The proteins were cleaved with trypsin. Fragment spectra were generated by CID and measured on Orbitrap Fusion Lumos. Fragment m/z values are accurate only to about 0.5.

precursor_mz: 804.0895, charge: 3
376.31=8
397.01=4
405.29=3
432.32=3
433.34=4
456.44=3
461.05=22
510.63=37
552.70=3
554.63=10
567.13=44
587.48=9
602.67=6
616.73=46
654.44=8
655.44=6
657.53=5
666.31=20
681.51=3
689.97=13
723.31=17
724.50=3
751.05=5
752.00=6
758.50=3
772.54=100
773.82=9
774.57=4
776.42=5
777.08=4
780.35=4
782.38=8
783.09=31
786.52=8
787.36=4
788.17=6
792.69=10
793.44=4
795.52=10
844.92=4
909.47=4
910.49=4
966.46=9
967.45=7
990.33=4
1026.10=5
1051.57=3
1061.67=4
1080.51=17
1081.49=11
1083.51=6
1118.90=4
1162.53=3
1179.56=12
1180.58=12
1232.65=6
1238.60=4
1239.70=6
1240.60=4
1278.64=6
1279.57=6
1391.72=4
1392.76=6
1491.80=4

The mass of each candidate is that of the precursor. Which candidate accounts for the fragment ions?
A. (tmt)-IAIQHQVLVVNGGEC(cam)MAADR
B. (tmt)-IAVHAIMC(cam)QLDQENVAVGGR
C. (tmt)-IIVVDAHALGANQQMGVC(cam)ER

It is A, (tmt)-IAIQHQVLVVNGGEC(cam)MAADR.

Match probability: 99%
Annotation:
- 432.32: y4
- 723.31: y6
- 909.47: y8
- 966.46: y9
- 1080.51: y10
- 1179.56: y11
- 1278.64: y12
- 1391.72: y13
- 792.69: b5
- 397.01: b5 2+
- 461.05: b6 2+
- 510.63: b7 2+
- 567.13: b8 2+
- 616.73: b9 2+
- 1162.53: y11-NH3
- 666.31: b10 2+ or y18 3+
- 724.50: y6 13C
- 967.45: y9 13C
- 1081.49: y10 13C
- 1279.57: y12 13C